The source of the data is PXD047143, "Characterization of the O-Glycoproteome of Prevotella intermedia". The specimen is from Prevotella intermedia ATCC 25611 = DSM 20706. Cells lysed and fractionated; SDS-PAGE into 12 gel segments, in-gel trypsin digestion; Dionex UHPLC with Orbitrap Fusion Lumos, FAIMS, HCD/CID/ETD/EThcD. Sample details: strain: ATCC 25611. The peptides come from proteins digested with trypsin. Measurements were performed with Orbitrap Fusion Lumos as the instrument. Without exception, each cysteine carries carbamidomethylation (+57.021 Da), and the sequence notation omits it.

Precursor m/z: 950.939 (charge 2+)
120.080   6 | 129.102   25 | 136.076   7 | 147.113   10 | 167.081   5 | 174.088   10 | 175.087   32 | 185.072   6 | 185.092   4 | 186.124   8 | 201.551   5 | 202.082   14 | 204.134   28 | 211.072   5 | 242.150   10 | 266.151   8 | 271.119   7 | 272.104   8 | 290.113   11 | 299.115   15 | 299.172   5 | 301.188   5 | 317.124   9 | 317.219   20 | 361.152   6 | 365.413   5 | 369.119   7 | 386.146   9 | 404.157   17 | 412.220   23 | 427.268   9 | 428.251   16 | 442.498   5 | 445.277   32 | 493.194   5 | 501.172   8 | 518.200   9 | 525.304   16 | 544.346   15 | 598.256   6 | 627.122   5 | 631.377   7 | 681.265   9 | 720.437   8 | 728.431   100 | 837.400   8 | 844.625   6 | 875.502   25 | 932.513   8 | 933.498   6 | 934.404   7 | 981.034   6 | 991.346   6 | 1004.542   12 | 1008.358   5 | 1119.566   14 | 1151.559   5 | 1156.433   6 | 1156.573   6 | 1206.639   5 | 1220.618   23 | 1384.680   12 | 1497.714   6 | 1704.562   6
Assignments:
147.11	y1
204.13	y2
317.22	y3
445.28	y4
544.35	y5
631.38	y6
728.43	y7
875.50	y8
1004.54	y9
1119.57	y10
1220.62	y11
1497.71	y13
202.08	b2
404.16	b3
518.20	b4
681.27	b5
129.10	y1-H2O
186.12	y2-H2O
427.27	y4-H2O
428.25	y4-NH3
386.15	b3-H2O
501.17	b4-NH3
1156.43	b9-NH3
174.09	a2
167.08	internal-PS-H2O
185.09	internal-PS
242.15	internal-QL
272.10	internal-SW[Oxidation]-H2O
290.11	internal-SW[Oxidation]
299.17	internal-QLG
317.12	internal-W[Oxidation]N
412.22	internal-PSVQ
493.19	internal-TDEF
525.30	internal-PSVQL
120.08	immonium F
136.08	immonium Y
Candidates, best first:
- NSW[Oxidation]NYTDEFPSVQLGK	probable, 90%
Modifications: oxidation on W3; Chemical formula: C85H121N21O29; Share of listed intensity explained: 72%; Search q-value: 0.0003